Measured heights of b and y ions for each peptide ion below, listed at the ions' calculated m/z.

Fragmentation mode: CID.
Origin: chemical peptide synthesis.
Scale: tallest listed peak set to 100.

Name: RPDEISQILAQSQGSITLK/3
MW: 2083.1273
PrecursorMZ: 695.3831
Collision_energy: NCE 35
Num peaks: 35
260.197 5 y2+
361.245 38 y3+
413.706 4 b7++
417.240 3 y8++
470.248 22 b8++
474.329 12 y4+
481.269 5 y9++
498.231 1 b4+
516.788 8 y10++
526.790 62 b9++
561.361 12 y5+
562.309 37 b10++
573.330 5 y11++
611.315 4 b5+
618.382 45 y6+
626.338 33 b11++
629.872 2 y12++
669.854 49 b12++
733.884 47 b13++
737.417 1 y14++
746.441 30 y7+
762.394 19 b14++
805.910 25 b15++
826.405 11 b7+
833.473 31 y8+
862.452 100 b16++
912.976 23 b17++
939.489 17 b8+
961.531 29 y9+
969.518 51 b18++
1032.568 17 y10+
1052.573 12 b9+
1123.611 7 b10+
1145.652 4 y11+
1251.669 2 b11+

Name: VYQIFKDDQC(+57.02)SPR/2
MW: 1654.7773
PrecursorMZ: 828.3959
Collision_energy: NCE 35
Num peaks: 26
263.139 7 b2+
272.172 5 y2+
359.204 5 y3+
391.198 37 b3+
503.225 3 y8++
504.282 15 b4+
505.253 3 b8++
519.234 7 y4+
576.759 6 y9++
633.301 14 y10++
647.293 56 y5+
651.350 10 b5+
697.330 21 y11++
762.320 39 y6+
779.445 28 b6+
877.347 82 y7+
894.472 15 b7+
1005.442 69 y8+
1009.499 31 b8+
1137.557 4 b9+
1152.510 100 y9+
1265.594 30 y10+
1297.588 2 b10+
1384.620 4 b11+
1393.653 4 y11+
1481.673 1 b12+

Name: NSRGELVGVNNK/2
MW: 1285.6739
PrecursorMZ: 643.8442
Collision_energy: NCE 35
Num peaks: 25
202.082 9 b2+
261.156 11 y2+
358.183 22 b3+
372.224 4 y7++
375.199 30 y3+
407.214 4 b8++
456.749 11 b9++
465.256 2 y9++
474.267 9 y4+
513.770 11 b10++
531.289 96 y5+
543.307 54 y10++
544.247 39 b5+
570.791 7 b11++
586.823 33 y11++
630.357 39 y6+
657.331 26 b6+
743.441 15 y7+
756.400 100 b7+
813.421 26 b8+
912.490 89 b9+
929.505 13 y9+
1026.533 37 b10+
1085.606 13 y10+
1140.576 26 b11+